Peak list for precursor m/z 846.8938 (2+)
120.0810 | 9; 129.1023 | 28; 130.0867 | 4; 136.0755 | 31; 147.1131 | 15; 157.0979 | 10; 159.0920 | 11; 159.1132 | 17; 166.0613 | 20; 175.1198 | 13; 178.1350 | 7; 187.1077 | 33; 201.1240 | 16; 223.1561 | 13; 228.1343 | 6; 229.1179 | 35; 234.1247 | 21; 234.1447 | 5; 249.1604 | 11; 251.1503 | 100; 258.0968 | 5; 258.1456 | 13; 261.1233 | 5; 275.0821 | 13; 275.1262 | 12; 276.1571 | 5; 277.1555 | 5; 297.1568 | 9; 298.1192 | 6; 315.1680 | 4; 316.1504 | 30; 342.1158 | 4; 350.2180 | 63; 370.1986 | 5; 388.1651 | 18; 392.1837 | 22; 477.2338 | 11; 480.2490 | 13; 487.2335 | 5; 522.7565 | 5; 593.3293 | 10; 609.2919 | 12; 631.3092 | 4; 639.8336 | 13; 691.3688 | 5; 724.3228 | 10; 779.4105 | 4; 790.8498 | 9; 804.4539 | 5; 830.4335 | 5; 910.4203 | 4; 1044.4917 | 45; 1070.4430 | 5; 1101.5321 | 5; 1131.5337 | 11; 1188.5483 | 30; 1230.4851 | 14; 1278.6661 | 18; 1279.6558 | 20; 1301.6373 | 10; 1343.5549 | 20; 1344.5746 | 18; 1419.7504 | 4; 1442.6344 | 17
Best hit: LHVIC[+57.0215]C[+57.0215]SVDEGFEK (0.99)
Modified residues: carbamidomethylation on C5 and carbamidomethylation on C6
Molecular formula: C72H113N19O24S2
Bond coverage: 10 of 13
From protein: Alpha-mannosidase 2C1 (NEMVEDRAFT_v1g173865, A7SSJ0)
Location: 923-936
Taxon: Nematostella vectensis
Residues whose order the peaks leave open: L1-H2, S7-V8, G11-F12
Explained peaks: 120.0810 immonium F; 129.1023 y1-H2O; 130.0867 y1-NH3; 147.1131 y1; 223.1561 a2; 251.1503 b2; 258.1456 y2-H2O; 276.1571 y2; 350.2180 b3; 480.2490 y4; 609.2919 y5; 724.3228 y6; 910.4203 y8; 1070.4430 y9; 1230.4851 y10; 1343.5549 y11; 1442.6344 y12

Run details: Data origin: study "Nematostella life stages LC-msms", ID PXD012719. Sample: Nematostella vectensis. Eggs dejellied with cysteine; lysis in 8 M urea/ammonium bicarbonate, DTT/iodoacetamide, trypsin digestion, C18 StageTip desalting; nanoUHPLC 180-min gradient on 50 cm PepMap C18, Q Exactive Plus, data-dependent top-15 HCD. Enzyme: trypsin. These are HCD spectra.